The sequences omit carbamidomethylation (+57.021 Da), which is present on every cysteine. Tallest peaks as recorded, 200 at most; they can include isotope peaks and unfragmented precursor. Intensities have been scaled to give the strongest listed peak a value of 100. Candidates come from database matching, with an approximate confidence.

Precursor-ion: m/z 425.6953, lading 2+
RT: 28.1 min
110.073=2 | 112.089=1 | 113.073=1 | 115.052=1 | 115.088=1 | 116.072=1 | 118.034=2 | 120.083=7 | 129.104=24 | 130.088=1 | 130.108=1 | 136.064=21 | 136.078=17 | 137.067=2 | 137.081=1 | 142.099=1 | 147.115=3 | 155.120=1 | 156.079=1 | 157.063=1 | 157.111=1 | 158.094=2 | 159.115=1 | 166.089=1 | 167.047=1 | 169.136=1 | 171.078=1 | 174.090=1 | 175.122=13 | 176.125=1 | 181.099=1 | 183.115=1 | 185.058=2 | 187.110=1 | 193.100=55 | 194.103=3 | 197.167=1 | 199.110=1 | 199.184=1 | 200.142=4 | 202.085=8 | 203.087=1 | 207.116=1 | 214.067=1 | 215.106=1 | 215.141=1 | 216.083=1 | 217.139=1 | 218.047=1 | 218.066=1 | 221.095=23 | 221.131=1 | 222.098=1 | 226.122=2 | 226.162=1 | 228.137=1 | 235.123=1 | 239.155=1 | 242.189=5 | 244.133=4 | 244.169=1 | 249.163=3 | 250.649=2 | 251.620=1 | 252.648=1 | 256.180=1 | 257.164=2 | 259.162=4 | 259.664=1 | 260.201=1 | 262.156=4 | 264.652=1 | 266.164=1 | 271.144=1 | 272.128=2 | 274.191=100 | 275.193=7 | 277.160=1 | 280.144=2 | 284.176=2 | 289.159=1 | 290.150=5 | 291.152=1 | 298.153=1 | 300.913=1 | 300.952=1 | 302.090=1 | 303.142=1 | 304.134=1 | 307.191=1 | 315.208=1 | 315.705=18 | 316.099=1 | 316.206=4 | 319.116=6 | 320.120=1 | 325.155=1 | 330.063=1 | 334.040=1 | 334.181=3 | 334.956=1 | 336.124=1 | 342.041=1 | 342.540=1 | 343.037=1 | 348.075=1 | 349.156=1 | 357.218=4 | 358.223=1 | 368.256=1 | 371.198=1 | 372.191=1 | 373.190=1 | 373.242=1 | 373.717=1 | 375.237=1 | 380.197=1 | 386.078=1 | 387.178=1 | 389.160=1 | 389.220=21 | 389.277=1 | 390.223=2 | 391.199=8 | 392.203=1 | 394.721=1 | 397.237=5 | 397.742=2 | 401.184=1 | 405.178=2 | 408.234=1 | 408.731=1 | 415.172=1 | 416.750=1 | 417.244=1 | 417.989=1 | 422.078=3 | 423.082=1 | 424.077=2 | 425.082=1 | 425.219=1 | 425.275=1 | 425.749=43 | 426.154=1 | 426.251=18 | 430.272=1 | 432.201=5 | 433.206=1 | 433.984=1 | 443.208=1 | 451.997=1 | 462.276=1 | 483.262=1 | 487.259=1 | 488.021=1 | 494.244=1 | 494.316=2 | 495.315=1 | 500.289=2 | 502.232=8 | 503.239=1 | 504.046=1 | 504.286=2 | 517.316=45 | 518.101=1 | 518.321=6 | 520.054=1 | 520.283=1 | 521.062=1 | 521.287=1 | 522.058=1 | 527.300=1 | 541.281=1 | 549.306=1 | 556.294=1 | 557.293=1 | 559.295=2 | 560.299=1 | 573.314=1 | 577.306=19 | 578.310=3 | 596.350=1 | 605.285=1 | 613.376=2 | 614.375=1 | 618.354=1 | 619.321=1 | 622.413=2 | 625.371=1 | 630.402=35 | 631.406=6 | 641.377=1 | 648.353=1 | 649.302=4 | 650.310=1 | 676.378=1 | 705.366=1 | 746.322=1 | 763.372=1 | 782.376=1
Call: SNFPDDR - fairly confident, 90%
Modifications: none
Formula: C35H51N11O14
Calculated mass: 849.3617 Da
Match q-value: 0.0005
From protein: Inositol monophosphatase family protein (RAK27_16770, A0AAW9JXD4)
Protein positions: 58-64
Observed mass: 849.376 Da
Fragment annotation:
m/z 175.122: y1+
m/z 290.150: y2+
m/z 405.178: y3+
m/z 502.232: y4+
m/z 251.620: y4++
m/z 649.302: y5+
m/z 325.155: y5++
m/z 202.085: b2+
m/z 349.156: b3+
m/z 157.111: y1-H2O+
m/z 158.094: y1-NH3+
m/z 746.322: y6-NH3+
m/z 185.058: b2-NH3+
m/z 174.090: a2+
m/z 112.089: imm. R-NH3
m/z 120.083: imm. F
m/z 176.125: y1+ M+1
m/z 203.087: b2+ M+1
m/z 291.152: y2+ M+1
m/z 503.239: y4+ M+1
m/z 650.310: y5+ M+1
Probable second peptide in the scan: GYIKDVR, charge 2, m/z 425.75; its peaks: b2+ 221.095, y2+ 274.191, b3+ 334.181, y3+ 389.220, b4+ 462.276, y4+ 517.316, b5+ 577.306, y5+ 630.402, b6+ 676.378

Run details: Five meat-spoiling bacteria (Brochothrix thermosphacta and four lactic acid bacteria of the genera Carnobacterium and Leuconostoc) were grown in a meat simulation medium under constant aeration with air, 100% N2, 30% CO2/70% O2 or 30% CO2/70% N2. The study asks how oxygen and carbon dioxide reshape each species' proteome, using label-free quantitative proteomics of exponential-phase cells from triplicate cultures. Experimental condition: material: bacterial cells; medium: meat simulation medium; time: exponential growth phase. The peptides come from proteins digested with trypsin. The peptide ions were fragmented by HCD; the mass spectrometer was Q Exactive HF-X.